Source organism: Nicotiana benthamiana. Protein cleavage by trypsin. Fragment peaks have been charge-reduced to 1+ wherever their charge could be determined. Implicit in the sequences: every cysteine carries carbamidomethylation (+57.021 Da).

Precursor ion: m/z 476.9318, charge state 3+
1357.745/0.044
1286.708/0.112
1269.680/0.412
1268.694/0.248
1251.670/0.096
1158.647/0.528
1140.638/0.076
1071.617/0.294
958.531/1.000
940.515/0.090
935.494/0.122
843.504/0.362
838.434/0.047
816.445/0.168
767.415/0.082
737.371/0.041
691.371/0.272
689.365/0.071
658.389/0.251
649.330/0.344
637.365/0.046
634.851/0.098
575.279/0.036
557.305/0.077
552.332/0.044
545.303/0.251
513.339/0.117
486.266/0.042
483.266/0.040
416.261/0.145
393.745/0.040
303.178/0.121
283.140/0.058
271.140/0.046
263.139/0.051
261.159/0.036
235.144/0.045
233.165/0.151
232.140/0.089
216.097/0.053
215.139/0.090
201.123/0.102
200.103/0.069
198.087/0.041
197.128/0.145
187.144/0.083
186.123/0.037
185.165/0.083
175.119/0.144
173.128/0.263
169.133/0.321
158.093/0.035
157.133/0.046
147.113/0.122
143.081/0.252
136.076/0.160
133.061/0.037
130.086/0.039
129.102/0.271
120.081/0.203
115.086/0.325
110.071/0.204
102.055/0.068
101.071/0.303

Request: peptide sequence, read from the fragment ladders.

The precursor's neutral mass is 1427.774 Da, given m/z 476.9318 and charge 3+.

y fragments, read from the C-terminus, starting with one water and one proton (19.018):
y1 175.119: +156.101 = R
y2 232.140: +57.021 = G
y3 303.178: +71.038 = A
y4 416.261: +113.083 = L/I
y5 545.303: +129.042 = E
y6 658.389: +113.086 = L/I
y8 843.504: +185.115 = a gap, perhaps G + K
y9 958.531: +115.027 = maybe D
y10 1071.617: +113.086 = L/I
y11 1158.647: +87.030 = S
y12 1286.708: +128.061 = Q
y13 1357.745: +71.037 = A
Delta (MH+ - last y): 71.04 = A

b ions read from the N-terminal end; the starting point is a proton (1.007):
b2 143.081: +142.074 = maybe A + A
b3 271.140: +128.059 = Q

Partial sequence: AAQSL<gap 115.027><gap 185.115>LELAGR. I and L are not distinguished.

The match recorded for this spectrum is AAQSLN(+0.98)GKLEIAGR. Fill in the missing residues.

Gap 115.027 -> N(+0.98) (115.027)
Gap 185.115 -> GK (185.116)
Total: 1427.773 Da calculated, 1427.774 Da from the precursor.

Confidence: high
Explained peaks: 958.531 (y9), 1158.647 (y11), 1269.680 (y12-NH3), 843.504 (y8), 115.086 (a2), 101.071 (imm(Q)), 1071.617 (y10), 173.128 (int(SL-CO)), 143.081 (b2), 658.389 (y6), 545.303 (y5), 1268.694 (y12-H2O), 416.261 (y4), 175.119 (y1), 303.178 (y3), 1286.708 (y12), 201.123 (int(SL)), 634.851 (y12-H2O++), 940.515 (y9-H2O), 232.140 (y2), 1140.638 (y11-H2O), 200.103 (int(AQ)), 102.055 (imm(E)), 216.097 (int(QS)), 271.140 (b3), 1357.745 (y13), 198.087 (int(QS-H2O)), 393.745 (y7++), 186.123 (int(GK)), 158.093 (y1-NH3)